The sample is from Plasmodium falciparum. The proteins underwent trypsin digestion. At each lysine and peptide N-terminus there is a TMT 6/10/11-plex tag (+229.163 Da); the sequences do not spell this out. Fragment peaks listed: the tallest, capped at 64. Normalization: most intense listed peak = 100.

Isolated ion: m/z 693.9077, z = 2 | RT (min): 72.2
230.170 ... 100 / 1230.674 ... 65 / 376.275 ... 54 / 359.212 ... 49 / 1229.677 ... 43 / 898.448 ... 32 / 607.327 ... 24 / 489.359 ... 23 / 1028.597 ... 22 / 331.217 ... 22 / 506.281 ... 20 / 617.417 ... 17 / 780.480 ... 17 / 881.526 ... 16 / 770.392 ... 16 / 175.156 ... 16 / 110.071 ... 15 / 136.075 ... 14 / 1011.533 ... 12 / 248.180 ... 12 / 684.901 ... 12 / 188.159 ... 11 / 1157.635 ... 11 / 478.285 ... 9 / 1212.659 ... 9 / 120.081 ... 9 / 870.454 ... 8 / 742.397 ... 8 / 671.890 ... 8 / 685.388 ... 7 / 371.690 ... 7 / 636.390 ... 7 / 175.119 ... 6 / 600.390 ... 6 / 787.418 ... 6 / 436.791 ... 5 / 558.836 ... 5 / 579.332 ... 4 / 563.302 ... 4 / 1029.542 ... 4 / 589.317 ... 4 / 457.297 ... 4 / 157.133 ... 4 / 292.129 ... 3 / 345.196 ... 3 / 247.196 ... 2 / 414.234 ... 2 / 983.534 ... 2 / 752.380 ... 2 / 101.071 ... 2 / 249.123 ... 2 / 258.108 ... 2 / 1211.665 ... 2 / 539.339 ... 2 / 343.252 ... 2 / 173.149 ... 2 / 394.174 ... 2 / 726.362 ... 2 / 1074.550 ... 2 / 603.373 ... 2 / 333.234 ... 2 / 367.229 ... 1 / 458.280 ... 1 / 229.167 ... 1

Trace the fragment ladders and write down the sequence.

Precursor record: m/z 693.9077 | charge 2+ | neutral mass 1385.801 Da.

y ladder (C-terminus first), start = water + proton (19.018):
y1 376.275: +357.257 = K(+229.16)
y2 489.359: +113.084 = L/I
y3 617.417: +128.058 = Q
y4 780.480: +163.063 = Y
y5 881.526: +101.046 = T
y6 1028.597: +147.071 = F
Step from the last y ion to MH+: 358.21 = E with the terminal +229.16

b fragments, read from the N-terminus, starting with one proton (1.007):
b1 359.212: +358.205 = E with the terminal +229.16
b2 506.281: +147.069 = F
b3 607.327: +101.046 = T
b4 770.392: +163.065 = Y
b5 898.448: +128.056 = Q
b6 1011.533: +113.085 = L/I
Remainder from the last b ion to MH+ minus water: 357.26 = K(+229.16)

Match = EFTYQLK, mass (calc.) = 1385.796 Da. The steps do not tell L from I, so the letters chosen there are not shown by the ladders.

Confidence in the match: 0.99
Matched peaks:
ion	m/z
y1	376.275
y2	489.359
y3	617.417
y4	780.480
y5	881.526
y6	1028.597
b1	359.212
b2	506.281
b3	607.327
b4	770.392
b5	898.448
b6	1011.533
y3-NH3	600.390
b3-H2O	589.317
b4-H2O	752.380
a1	331.217
a2	478.285
a3	579.332
a4	742.397
a5	870.454
a6	983.534
p-H2O 2+	684.901
p-NH3 2+	685.388
internal-FT	249.123
internal-YQ	292.129
imm(Q)	101.071
imm(F)	120.081
imm(Y)	136.075
intact tag	230.170